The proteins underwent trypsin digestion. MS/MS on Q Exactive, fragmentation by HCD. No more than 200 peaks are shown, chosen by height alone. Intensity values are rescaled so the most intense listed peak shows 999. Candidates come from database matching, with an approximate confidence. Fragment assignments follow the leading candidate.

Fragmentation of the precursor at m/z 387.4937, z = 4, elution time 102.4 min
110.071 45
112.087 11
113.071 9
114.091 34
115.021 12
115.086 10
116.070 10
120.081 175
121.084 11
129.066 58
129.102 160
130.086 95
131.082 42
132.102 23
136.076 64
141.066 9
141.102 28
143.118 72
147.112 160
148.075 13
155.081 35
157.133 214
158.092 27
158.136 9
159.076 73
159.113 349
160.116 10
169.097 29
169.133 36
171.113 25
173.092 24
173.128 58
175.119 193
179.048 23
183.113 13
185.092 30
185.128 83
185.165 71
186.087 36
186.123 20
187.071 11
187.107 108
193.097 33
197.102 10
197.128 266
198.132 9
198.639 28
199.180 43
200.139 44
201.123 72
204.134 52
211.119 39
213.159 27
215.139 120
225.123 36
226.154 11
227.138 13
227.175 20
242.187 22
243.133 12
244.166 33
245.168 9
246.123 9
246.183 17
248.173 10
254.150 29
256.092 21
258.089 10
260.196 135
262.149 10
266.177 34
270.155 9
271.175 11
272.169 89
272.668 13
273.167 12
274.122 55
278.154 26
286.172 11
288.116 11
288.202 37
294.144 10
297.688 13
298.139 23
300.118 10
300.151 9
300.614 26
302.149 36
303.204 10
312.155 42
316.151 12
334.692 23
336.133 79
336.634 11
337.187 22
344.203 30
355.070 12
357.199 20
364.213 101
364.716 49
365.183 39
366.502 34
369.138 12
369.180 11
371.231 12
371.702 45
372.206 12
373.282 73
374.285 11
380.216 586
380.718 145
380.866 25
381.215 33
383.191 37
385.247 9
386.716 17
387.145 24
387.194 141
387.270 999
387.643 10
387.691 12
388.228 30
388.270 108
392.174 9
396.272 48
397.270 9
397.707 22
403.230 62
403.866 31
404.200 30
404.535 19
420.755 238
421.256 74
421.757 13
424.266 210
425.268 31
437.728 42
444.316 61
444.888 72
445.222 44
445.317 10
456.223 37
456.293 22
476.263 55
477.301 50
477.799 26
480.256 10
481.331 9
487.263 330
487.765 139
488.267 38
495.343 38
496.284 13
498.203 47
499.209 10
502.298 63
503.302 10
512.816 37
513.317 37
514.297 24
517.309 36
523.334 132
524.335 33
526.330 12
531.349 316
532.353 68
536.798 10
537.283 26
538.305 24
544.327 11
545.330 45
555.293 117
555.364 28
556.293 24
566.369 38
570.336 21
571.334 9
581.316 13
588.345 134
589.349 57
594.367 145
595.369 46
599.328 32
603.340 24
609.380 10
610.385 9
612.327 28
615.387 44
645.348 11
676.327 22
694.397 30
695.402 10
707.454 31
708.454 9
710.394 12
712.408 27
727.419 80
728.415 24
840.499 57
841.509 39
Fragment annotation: 147.112 -> y1+ +K; 204.134 -> y2+ +G; 303.204 -> y3+ +V; 514.297 -> y5+ +PN; 727.419 -> y7+ +GR; 364.213 -> y7++; 840.499 -> y8+ +I; 420.755 -> y8++; 477.301 -> y9++ +I; 512.816 -> y10++ +A; 424.266 -> b4+; 523.334 -> b5+ +V; 594.367 -> b6+ +A; 297.688 -> b6++; 707.454 -> b7+ +I; 129.102 -> y1-H2O+; 130.086 -> y1-NH3+; 186.123 -> y2-H2O+; 187.107 -> y2-NH3+; 286.172 -> y3-NH3+; 710.394 -> y7-NH3+; 211.119 -> b2-NH3+; 396.272 -> a4+; 112.087 -> immonium R-NH3; 364.716 -> y7++ M+1; 421.256 -> y8++ M+1; 421.757 -> y8++ M+2; 425.268 -> b4+ M+1; 477.799 -> y9++ M+1; 513.317 -> y10++ M+1; 524.335 -> b5+ M+1; 595.369 -> b6+ M+1; 708.454 -> b7+ M+1; 841.509 -> y8+ M+1
Putative peptide: ARPVVAIIGRPNVGK
Estimated probability: 0.99
Modified residues: none
Precursor error: -0.7 ppm
Bond coverage: 9 of 14
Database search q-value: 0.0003
Precursor neutral mass: 1545.946 Da
Order not fixed by the main ion series: A1-V4, G9-R10, P11-N12